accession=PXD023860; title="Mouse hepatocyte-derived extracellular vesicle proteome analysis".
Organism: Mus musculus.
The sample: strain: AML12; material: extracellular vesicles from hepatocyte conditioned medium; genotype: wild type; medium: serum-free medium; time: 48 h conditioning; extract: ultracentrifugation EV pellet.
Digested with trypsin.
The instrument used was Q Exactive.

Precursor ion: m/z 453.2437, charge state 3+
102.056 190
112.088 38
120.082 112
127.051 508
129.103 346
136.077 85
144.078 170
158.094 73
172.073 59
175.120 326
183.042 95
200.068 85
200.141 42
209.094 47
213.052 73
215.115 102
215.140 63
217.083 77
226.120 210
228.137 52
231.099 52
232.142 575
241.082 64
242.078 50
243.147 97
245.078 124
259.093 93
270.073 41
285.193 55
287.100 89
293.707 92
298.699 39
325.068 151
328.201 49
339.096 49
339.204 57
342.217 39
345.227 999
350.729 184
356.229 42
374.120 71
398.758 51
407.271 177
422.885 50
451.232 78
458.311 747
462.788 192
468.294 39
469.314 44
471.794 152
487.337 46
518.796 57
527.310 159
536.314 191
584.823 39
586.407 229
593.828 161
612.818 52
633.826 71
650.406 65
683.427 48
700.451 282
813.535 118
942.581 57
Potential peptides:
1) [+57.0215]-NDEELNKLLGR (0.90)
Mods: carbamidomethylation on the N-terminus
Calculated mass: 1356.6997 Da
Cleavages seen: 10 of 10
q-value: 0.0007
Observed mass: 1356.709 Da
Residues the ladder does not order: none
Peaks accounted for: 345.23 [y3], 458.31 [y4], 232.14 [y2], 175.12 [y1], 700.45 [y6], 586.41 [y5], 462.79 [y8-H2O 2+], 536.31 [y9 2+], 102.06 [Imm-E], 350.73 [y6 2+], 407.27 [y7 2+], 144.08 [a1], 593.83 [y10 2+], 527.31 [y9-H2O 2+], 471.79 [y8 2+], 245.08 [int DE], 813.54 [y7], 215.12 [y2-NH3], 243.15 [int NK], 259.09 [int EE], 293.71 [y5 2+], 287.10 [b2], 217.08 [int DE-CO], 158.09 [y1-NH3], 374.12 [int DEE], 241.08 [int EE-H2O], 172.07 [b1], 942.58 [y8], 285.19 [y5-NH3 2+], 228.14 [int LN], 231.10 [int EE-CO], 398.76 [y7-NH3 2+], 328.20 [y3-NH3], 683.43 [y6-NH3], 469.31 [int LNKL], 356.23 [int LNK], 200.14 [int LN-CO], 270.07 [b2-NH3], 342.22 [y6-NH3 2+], 584.82 [y10-H2O 2+], 112.09 [Imm-R-NH3]